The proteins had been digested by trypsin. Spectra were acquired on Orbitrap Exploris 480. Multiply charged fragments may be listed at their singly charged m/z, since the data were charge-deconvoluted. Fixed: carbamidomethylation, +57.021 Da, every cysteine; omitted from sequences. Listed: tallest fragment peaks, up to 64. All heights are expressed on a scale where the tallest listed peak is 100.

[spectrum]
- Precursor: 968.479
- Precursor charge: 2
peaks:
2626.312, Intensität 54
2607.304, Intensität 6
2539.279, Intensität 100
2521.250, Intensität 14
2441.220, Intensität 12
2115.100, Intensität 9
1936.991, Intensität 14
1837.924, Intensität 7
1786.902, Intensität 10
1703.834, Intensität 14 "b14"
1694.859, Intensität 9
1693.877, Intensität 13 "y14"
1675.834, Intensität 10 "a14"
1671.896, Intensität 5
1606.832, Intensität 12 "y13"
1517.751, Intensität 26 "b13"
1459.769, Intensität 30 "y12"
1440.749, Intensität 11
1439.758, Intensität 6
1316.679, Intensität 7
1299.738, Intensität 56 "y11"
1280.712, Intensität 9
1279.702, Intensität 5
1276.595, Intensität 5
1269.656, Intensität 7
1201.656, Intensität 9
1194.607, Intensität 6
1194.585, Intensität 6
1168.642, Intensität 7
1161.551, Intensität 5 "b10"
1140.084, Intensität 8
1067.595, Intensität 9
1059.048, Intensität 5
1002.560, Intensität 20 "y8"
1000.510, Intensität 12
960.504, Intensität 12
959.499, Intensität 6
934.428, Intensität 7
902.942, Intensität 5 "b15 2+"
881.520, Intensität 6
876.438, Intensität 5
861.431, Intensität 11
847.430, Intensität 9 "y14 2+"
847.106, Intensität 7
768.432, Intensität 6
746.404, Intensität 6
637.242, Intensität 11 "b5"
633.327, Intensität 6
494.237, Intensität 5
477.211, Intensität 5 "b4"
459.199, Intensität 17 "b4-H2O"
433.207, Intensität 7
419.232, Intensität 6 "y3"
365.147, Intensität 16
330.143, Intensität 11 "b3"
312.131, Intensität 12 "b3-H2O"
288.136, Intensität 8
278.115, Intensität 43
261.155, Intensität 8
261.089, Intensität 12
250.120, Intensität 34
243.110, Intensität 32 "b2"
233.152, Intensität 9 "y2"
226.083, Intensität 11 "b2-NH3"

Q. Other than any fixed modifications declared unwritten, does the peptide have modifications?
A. No modifications to list.

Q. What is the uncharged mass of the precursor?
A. 1934.943 Da, calculated as (m/z − 1.00728) × 2.

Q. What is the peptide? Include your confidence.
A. {"NQSFCPTVNLDKLWTL": "confident"}

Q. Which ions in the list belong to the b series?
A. b2, b3, b4, b5, b10, b13, b14 and b15.